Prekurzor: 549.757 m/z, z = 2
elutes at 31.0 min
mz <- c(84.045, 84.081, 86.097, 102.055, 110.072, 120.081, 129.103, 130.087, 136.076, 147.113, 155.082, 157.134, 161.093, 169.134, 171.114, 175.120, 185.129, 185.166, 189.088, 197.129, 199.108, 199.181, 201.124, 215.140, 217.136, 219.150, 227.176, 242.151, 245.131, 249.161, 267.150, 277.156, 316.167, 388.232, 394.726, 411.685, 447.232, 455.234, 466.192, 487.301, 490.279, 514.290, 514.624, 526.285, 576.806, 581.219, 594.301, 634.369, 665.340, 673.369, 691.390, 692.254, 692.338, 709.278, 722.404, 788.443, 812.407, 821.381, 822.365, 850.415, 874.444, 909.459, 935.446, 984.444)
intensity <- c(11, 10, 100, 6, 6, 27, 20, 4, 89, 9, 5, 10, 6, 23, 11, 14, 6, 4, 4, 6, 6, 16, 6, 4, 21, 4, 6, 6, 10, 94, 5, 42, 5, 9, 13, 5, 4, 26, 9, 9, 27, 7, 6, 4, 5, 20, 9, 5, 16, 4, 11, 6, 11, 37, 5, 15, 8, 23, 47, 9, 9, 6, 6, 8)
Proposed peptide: YLIQDMC(cam)R [high, 99%]
Mods: carbamidomethylation on C7 | Share of listed intensity explained: 52% | Cleavages seen: 6 of 7 | Neutral mass: 1097.499 Da | Order taken from the database: M6-C7
Assigned peaks: 175.120 [y1 +R], 466.192 [y3 +MC(cam)], 581.219 [y4 +D], 709.278 [y5 +Q], 822.365 [y6 +I], 411.685 [y6++], 935.446 [y7 +L], 277.156 [b2 +YL], 692.254 [y5-NH3], 249.161 [a2], 199.181 [int(LI-CO)], 227.176 [int(LI)], 242.151 [int(IQ)], 84.045 [immonium Q-NH3], 86.097 [immonium L/I], 136.076 [immonium Y]
Probably mixed in: TSPFAFTGNR (2+), giving 189.088 [b2], 447.232 [y4], 594.301 [y5], 665.340 [y6], 812.407 [y7], 909.459 [y8]

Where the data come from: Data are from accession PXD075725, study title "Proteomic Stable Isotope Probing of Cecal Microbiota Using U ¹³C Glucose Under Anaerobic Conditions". Sample details: organism: mouse cecal microbiota; treatment: 100% U-13C glucose labelling; medium: deoxygenated M9 medium with 0.3 g/L sodium thioglycolate; setting: anaerobic incubation. Enzyme used for proteolysis: trypsin. Measured on Orbitrap Fusion Lumos (HCD).